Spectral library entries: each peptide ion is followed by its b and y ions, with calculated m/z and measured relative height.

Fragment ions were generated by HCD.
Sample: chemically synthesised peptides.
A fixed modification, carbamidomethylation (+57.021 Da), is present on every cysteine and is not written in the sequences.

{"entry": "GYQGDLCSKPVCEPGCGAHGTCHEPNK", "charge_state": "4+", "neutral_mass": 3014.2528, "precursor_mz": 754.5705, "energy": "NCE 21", "peaks": [[221.092,22,"b2"],[349.151,18,"b3"],[358.208,2,"y3"],[406.172,4,"b4"],[507.882,6,"y14(3+)"],[521.199,5,"b5"],[604.240,2,"y16(3+)"],[634.283,6,"b6"],[669.614,15,"y18(3+)"],[684.283,4,"y12(2+)"],[712.312,2,"y19(3+)"],[741.323,8,"y20(3+)"],[747.821,6,"b13(2+)"],[761.320,21,"y14(2+)"],[794.314,4,"b7"],[794.666,20,"y21(3+)"],[825.841,5,"y15(2+)"],[832.361,16,"y22(3+)"],[870.703,9,"y23(3+)"],[881.346,2,"b8"],[886.691,1,"b24(3+)"],[889.710,100,"y24(3+)"],[905.856,10,"y16(2+)"],[932.397,40,"y25(3+)"],[933.384,34,"b17(2+)"],[1003.917,10,"y18(2+)"],[1009.441,4,"b9"]]}

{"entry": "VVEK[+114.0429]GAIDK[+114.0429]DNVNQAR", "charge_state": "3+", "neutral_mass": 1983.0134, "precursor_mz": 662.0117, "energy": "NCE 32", "peaks": [[175.119,17,"y1"],[199.144,46,"b2"],[246.156,19,"y2"],[328.187,4,"b3"],[374.215,20,"y3"],[488.258,100,"y4"],[529.771,17,"y8(2+)"],[570.325,8,"b4"],[587.326,40,"y5"],[642.333,3,"b10(2+)"],[643.826,7,"y10(2+)"],[679.345,9,"y11(2+)"],[698.383,7,"b6"],[699.355,8,"b11(2+)"],[701.369,66,"y6"],[707.855,18,"y12(2+)"],[811.467,6,"b7"],[816.396,76,"y7"],[828.924,34,"y13(2+)"],[893.446,29,"y14(2+)"],[926.494,3,"b8"],[942.980,12,"y15(2+)"],[1058.534,27,"y8"],[1173.561,43,"y9"],[1286.645,16,"y10"],[1357.682,7,"y11"],[1397.702,4,"b11"],[1414.703,22,"y12"]]}

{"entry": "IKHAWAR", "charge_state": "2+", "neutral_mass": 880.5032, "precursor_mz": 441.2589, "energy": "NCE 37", "peaks": [[175.119,34,"y1"],[242.186,3,"b2"],[246.156,7,"y2"],[320.669,78,"y5(2+)"],[384.717,4,"y6(2+)"],[432.235,41,"y3"],[503.272,98,"y4"],[640.331,100,"y5"],[768.426,11,"y6"]]}

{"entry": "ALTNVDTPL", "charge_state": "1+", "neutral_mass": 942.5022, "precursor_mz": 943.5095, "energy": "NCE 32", "peaks": [[185.128,50,"b2"],[229.155,100,"y2"],[286.176,31,"b3"],[330.202,29,"y3"],[400.219,53,"b4"],[499.287,97,"b5"],[614.314,30,"b6"],[715.362,37,"b7"]]}

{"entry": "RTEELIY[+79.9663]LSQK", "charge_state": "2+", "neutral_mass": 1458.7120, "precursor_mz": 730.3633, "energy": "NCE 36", "peaks": [[147.113,35,"y1"],[275.171,11,"y2"],[315.166,3,"b5(2+)"],[362.203,32,"y3"],[371.708,1,"b6(2+)"],[387.199,13,"b3"],[475.287,10,"y4"],[493.223,11,"b7(2+)"],[516.241,32,"b4"],[593.281,3,"b9(2+)"],[629.325,42,"b5"],[718.317,11,"y5"],[742.409,100,"b6"],[831.401,3,"y6"],[944.485,2,"y7"],[985.439,58,"b7"],[1098.523,21,"b8"],[1185.555,13,"b9"],[1202.570,6,"y9"],[1303.618,1,"y10"],[1313.614,11,"b10"]]}

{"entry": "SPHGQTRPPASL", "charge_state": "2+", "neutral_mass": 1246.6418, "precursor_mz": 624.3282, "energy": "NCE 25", "peaks": [[110.071,1,"immonium H"],[322.151,2,"b3"],[484.277,2,"y5"],[515.265,1,"b10(2+)"],[532.286,100,"y10(2+)"],[558.781,2,"b11(2+)"],[580.812,2,"y11(2+)"],[741.425,2,"y7"],[764.380,2,"b7"],[869.484,2,"y8"],[926.505,8,"y9"],[1063.564,3,"y10"]]}

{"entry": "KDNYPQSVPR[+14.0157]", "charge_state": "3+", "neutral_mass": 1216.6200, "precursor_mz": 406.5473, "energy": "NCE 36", "peaks": [[143.597,4,"y2(2+)"],[189.135,64,"y1"],[244.129,16,"b2"],[286.187,83,"y2"],[349.203,2,"y6(2+)"],[358.172,20,"b3"],[385.256,16,"y3"],[472.288,100,"y4"],[521.235,36,"b4"],[600.346,19,"y5"],[618.288,8,"b5"],[697.399,2,"y6"],[746.347,4,"b6"]]}